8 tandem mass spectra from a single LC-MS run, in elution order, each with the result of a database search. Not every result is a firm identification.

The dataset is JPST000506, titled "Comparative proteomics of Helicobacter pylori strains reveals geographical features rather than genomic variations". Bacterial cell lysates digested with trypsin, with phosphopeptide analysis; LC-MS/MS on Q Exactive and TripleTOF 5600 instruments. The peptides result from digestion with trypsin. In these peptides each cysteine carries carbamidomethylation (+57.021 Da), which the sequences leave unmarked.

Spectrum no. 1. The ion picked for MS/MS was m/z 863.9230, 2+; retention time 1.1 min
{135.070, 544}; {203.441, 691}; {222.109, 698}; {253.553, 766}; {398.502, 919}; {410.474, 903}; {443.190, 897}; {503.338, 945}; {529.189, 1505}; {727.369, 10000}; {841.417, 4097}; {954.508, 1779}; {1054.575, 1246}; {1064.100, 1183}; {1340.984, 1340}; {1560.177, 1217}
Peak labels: b5-NH3 529.189, y7 727.369, y8 841.417, y9 954.508
What it could be:
1) QDSNTQVINPPNSGQK - weak

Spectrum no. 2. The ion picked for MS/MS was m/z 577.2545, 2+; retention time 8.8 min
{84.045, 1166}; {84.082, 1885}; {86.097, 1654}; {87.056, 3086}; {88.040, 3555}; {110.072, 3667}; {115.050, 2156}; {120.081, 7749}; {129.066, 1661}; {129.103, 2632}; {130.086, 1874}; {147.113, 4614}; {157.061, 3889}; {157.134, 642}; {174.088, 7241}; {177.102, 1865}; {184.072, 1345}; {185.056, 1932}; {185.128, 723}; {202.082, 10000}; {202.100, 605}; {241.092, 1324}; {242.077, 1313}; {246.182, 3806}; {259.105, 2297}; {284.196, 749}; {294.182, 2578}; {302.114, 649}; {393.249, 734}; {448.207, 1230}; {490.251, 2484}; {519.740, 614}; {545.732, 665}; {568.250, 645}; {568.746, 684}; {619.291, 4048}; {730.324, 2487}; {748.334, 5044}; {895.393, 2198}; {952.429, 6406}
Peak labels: Imm-E-H2O 84.045, Imm-K-NH3 84.082, a1 87.056, Imm-D 88.040, Imm-F 120.081, y1-H2O 129.103, y1-NH3 130.086, y1 147.113, a2 174.088, b2-H2O 184.072, b2-NH3 185.056, b2 202.082, b3-H2O 241.092, b3-NH3 242.077, y2 246.182, b3 259.105, y7++ 448.207, y4 490.251, prec-H2O++ 568.250, prec-NH3++ 568.746, y5 619.291, y6-H2O 730.324, y6 748.334, y7 895.393, y8 952.429
What it could be:
1) NSGFEEDEVK - very strong

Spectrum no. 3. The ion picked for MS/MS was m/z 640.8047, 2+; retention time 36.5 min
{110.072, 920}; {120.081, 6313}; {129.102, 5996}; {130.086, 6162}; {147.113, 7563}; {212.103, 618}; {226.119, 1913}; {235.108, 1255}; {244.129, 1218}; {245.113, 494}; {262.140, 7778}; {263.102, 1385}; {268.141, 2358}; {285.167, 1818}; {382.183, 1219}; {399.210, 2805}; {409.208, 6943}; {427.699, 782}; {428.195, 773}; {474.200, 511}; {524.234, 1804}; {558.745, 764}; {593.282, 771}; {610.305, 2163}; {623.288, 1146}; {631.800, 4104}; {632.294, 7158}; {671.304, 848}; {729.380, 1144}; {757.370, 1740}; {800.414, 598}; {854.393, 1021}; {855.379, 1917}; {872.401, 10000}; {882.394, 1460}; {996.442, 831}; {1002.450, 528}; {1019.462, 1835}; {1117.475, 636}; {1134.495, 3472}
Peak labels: Imm-F 120.081, y1-H2O 129.102, y1-NH3 130.086, y1 147.113, internal NP 212.103, internal FD-CO 235.108, y2-H2O 244.129, y2-NH3 245.113, y2 262.140, internal FD 263.102, b2-NH3 268.141, b2 285.167, b3-NH3 382.183, b3 399.210, y3 409.208, b7-H2O++ 427.699, b7-NH3++ 428.195, internal PNFD 474.200, y4 524.234, b9-H2O++ 558.745, b5-NH3 593.282, b5 610.305, prec-H2O++ 631.800, prec-NH3++ 632.294, y5 671.304, a6 729.380, b6 757.370, b7-H2O 854.393, b7-NH3 855.379, b7 872.401, y7 882.394, y8 996.442, b8-NH3 1002.450, b8 1019.462, b9-NH3 1117.475, b9 1134.495
What it could be:
1) QRNPNFDFDK - very strong

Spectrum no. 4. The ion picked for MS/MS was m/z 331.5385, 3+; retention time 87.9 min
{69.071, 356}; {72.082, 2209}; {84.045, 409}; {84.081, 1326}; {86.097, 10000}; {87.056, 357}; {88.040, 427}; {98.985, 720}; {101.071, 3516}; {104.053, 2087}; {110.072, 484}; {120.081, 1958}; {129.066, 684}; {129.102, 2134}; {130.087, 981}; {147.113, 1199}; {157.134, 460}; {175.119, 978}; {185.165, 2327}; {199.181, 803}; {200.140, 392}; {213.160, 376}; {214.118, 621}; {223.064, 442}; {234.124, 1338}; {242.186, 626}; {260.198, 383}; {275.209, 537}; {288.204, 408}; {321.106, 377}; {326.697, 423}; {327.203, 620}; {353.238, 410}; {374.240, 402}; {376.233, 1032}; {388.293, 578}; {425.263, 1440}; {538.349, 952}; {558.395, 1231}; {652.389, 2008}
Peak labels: Imm-V 72.082, Imm-L/I 86.097, Imm-N 87.056, a2 101.071, Imm-H 110.072, b2 129.066, y1 175.119, internal LV-CO 185.165, internal LV 213.160, internal VN 214.118, y2 288.204, y5++ 326.697, internal LVN 327.203, y6++ 376.233, y3 425.263, y4 538.349, y5 652.389
What it could be:
1) GALVNIHLR - very strong

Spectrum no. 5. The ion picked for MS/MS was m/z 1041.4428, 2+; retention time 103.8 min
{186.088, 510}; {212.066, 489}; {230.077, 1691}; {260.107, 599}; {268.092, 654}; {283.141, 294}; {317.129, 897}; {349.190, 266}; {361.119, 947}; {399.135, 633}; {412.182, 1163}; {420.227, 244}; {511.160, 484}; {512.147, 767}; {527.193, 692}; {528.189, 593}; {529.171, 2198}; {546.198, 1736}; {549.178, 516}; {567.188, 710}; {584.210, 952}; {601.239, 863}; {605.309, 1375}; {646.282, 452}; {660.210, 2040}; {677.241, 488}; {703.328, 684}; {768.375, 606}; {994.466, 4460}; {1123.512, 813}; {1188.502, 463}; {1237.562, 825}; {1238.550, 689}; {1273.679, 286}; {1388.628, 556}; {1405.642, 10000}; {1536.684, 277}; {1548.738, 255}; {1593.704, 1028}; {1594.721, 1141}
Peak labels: internal QG 186.088, b2-H2O 212.066, b2 230.077, internal MQ 260.107, internal PAN 283.141, internal MQG 317.129, y3 349.190, b3 361.119, internal PANE 412.182, y4 420.227, b5-H2O 528.189, b5-NH3 529.171, b5 546.198, y6 605.309, y12-NH3++ 646.282, b6-NH3 660.210, b6 677.241, y13++ 703.328, y7 768.375, y9 994.466, y10 1123.512, y11 1237.562, y13-NH3 1388.628, y13 1405.642, y14 1536.684, y15 1593.704, y15 M+1 1594.721
What it could be:
1) DNMQGMPANEPEYGQAMAK - very strong

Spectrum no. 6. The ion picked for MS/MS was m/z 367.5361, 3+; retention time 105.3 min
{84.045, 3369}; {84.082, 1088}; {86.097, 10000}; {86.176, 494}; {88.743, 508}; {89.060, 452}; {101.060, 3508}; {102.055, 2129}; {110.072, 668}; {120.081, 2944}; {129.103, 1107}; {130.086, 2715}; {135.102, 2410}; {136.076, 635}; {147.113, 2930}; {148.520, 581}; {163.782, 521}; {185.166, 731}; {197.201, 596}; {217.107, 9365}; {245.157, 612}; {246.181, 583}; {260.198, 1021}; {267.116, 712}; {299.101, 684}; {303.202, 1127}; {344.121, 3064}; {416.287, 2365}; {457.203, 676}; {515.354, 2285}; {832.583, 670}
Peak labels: Imm-E-H2O 84.045, Imm-K-NH3 84.082, Imm-L/I 86.097, Imm-E 102.055, y1-H2O 129.103, y1-NH3 130.086, y1 147.113, y2 246.181, y3 303.202, b4 344.121, y4 416.287, b5 457.203, y5 515.354
What it could be:
1) DGGNIEVLGVK - very strong

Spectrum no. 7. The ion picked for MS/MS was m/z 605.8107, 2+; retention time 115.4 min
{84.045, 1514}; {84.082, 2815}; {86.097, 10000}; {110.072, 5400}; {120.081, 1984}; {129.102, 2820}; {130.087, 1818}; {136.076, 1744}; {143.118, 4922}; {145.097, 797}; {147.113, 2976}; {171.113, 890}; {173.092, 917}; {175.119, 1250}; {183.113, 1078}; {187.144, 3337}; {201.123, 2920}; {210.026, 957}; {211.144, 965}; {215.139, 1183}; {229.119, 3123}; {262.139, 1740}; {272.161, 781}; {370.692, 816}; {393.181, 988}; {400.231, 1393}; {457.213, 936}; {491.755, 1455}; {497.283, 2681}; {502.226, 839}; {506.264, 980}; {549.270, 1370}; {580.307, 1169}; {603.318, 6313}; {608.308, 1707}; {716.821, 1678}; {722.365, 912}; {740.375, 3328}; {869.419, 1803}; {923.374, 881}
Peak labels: Imm-E-H2O 84.045, Imm-K-NH3 84.082, Imm-L/I 86.097, Imm-H 110.072, y1-H2O 129.102, y1-NH3 130.087, y1 147.113, a2 201.123, internal PL 211.144, b2 229.119, y2 262.139, y6++ 370.692, y3 393.181, internal PLMD 457.213, y8++ 491.755, y4 506.264, y9++ 549.270, a5 580.307, y5 603.318, b5 608.308, y6-H2O 722.365, y6 740.375, y7 869.419
What it could be:
1) LDIEHPLMDK - very strong

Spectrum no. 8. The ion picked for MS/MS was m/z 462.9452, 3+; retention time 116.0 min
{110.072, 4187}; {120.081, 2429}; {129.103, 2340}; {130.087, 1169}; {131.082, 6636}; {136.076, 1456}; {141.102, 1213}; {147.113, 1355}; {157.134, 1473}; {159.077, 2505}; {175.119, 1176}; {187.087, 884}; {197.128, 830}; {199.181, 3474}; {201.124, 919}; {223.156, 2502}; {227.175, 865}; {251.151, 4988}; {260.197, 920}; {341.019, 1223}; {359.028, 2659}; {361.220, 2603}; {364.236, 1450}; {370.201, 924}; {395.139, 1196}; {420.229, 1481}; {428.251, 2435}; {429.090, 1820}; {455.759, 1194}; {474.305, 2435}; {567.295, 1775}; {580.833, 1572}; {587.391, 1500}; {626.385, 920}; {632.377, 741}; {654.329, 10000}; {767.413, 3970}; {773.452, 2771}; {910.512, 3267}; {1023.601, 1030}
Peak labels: Imm-H 110.072, y1 175.119, a2 199.181, b2 227.175, y3 361.220, b3 364.236, y8++ 455.759, y4 474.305, y10++ 580.833, y5 587.391, y7 773.452, y8 910.512, y9 1023.601
What it could be:
1) ILHLHGELLSVR - very strong